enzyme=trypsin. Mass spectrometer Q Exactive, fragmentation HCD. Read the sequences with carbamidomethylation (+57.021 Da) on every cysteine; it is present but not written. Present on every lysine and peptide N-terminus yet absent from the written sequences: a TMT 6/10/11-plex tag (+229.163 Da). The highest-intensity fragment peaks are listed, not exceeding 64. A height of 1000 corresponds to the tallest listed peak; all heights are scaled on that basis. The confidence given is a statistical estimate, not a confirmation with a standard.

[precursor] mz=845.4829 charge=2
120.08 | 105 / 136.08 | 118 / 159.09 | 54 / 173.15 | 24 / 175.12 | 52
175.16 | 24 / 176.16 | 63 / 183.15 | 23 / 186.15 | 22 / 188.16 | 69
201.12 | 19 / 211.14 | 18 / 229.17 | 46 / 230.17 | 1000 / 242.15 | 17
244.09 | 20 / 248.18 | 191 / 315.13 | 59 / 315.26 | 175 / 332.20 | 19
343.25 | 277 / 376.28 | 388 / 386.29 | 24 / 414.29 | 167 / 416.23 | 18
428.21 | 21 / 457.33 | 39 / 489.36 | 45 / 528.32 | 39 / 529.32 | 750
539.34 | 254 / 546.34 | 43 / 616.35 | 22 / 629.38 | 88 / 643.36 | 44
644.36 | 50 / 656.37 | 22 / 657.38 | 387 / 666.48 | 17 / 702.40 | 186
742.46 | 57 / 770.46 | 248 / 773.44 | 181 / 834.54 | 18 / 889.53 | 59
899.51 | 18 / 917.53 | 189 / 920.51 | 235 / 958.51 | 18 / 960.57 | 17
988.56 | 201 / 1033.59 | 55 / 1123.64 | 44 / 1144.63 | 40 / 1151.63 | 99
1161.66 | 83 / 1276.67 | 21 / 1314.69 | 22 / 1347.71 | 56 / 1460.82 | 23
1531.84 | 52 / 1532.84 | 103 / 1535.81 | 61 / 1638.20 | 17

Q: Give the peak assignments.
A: {"y1 +K": 376.28, "y2 +Y": 539.34, "y3 +Y": 702.40, "y4 +A": 773.44, "y5 +F": 920.51, "y6 +I": 1033.59, "y7 +Q": 1161.66, "y8 +D": 1276.67, "y9 +A": 1347.71, "b1 +L": 343.25, "b2 +A": 414.29, "b3 +D": 529.32, "b4 +Q": 657.38, "b5 +I": 770.46, "b6 +F": 917.53, "b7 +A": 988.56, "b8 +Y": 1151.63, "b9 +Y": 1314.69, "y7-NH3": 1144.63, "b6-H2O": 899.51, "a1": 315.26, "a2": 386.29, "a4": 629.38, "a5": 742.46, "a6": 889.53, "a7": 960.57, "a8": 1123.64, "int. QI": 242.15, "int. DQ": 244.09, "int. ADQ": 315.13, "int. IFA": 332.20, "int. ADQI": 428.21, "imm F": 120.08, "imm Y": 136.08, "tag ion": 230.17}

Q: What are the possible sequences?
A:
* LADQIFAYYK	99%

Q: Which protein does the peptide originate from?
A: Cytoplasmic FMR1-interacting protein 1 (CYFIP1, Q7L576), residues 706 to 715; number of other genes with the same peptide: 1.

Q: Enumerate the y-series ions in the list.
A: y1, y2, y3, y4, y5, y6, y7, y8 and y9.